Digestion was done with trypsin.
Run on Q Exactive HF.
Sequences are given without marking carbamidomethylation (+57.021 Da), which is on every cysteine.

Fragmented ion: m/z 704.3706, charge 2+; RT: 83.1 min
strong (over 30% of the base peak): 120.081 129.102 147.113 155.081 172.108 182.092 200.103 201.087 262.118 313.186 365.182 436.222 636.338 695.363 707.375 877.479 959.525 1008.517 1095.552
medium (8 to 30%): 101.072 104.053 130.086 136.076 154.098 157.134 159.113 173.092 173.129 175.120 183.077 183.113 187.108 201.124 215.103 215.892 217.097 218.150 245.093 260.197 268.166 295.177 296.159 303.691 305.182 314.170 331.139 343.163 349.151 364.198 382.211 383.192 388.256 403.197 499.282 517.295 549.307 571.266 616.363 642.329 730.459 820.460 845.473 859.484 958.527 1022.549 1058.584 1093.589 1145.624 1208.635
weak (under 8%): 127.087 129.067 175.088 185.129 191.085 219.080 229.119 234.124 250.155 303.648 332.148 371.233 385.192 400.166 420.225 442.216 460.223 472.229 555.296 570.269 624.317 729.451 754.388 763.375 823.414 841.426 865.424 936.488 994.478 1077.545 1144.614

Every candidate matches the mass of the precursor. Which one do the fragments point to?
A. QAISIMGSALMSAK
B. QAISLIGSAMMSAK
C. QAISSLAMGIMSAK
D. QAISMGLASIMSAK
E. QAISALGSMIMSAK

QAISMGLASIMSAK, choice D. Matches (b and y ions) = 11 for A, 9 for B, 10 for C, 14 for D and 10 for E.

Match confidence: 0.99
Fragment annotation: 147.11 = y(1); 218.15 = y(2); 305.18 = y(3); 436.22 = y(4); 549.31 = y(5); 636.34 = y(6); 707.38 = y(7); 820.46 = y(8); 877.48 = y(9); 1008.52 = y(10); 1095.55 = y(11); 1208.64 = y(12); 200.10 = b(2); 313.19 = b(3); 129.10 = y(1)-H2O; 130.09 = y(1)-NH3; 201.12 = y(2)-NH3; 1077.55 = y(11)-H2O; 182.09 = b(2)-H2O; 183.08 = b(2)-NH3; 295.18 = b(3)-H2O; 296.16 = b(3)-NH3; 382.21 = b(4)-H2O; 383.19 = b(4)-NH3; 570.27 = b(6)-H2O; 754.39 = b(8)-H2O; 841.43 = b(9)-H2O; 101.07 = a(1); 172.11 = a(2); 695.36 = p-H2O++; 157.13 = internal AI-CO; 185.13 = internal AI; 191.09 = internal SM-CO; 219.08 = internal SM; 403.20 = internal AISM; 104.05 = imm M
Likely co-fragmented peptide: FNSVNDLVEQLK, charge 2, m/z 703.37; its peaks: 260.20 = y(2); 262.12 = b(2); 349.15 = b(3); 388.26 = y(3); 517.30 = y(4); 616.36 = y(5); 729.45 = y(6); 1144.61 = y(10)